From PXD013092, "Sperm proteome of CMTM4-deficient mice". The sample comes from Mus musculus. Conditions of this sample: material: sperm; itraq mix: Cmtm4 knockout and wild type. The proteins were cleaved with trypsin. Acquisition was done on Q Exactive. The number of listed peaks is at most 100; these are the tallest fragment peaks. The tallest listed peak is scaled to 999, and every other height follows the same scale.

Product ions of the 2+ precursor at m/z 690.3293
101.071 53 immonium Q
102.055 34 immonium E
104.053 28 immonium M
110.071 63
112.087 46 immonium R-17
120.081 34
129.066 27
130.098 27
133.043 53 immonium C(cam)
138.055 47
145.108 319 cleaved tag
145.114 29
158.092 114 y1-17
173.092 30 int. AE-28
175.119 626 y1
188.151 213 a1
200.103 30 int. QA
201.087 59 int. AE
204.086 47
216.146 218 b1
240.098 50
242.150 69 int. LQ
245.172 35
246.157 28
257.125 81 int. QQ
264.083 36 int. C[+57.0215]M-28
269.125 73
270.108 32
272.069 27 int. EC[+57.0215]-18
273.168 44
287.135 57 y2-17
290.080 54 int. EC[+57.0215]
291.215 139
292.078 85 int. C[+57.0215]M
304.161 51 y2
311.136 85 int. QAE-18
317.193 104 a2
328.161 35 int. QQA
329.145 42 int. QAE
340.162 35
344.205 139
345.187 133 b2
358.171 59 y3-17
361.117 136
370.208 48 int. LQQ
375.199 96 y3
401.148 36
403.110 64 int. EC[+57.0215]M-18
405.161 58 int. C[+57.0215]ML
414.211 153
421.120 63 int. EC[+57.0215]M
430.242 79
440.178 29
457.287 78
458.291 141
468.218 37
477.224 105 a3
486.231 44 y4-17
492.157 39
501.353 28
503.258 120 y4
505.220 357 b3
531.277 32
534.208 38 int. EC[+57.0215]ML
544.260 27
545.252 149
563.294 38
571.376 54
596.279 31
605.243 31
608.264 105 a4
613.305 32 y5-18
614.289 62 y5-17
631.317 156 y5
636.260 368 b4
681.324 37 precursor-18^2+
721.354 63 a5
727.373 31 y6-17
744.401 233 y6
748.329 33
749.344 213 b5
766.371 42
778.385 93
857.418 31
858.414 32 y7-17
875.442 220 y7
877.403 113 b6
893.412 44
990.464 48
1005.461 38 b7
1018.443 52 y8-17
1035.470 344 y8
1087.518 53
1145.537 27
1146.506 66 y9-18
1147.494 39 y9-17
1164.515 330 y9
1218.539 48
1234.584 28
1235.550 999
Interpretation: [+144.1021]-AEC[+57.0215]MLQQAER, probability 99%
Modified residues: an iTRAQ 4-plex tag on the N-terminus and carbamidomethylation on C3
Formula: C52[13C]3H94N17[15N]O19S2
Calculated mass: 1378.6455 Da
Mass error: -1.1 ppm
Cleavages seen: 9 of 9
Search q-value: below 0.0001
Measured neutral mass: 1378.644 Da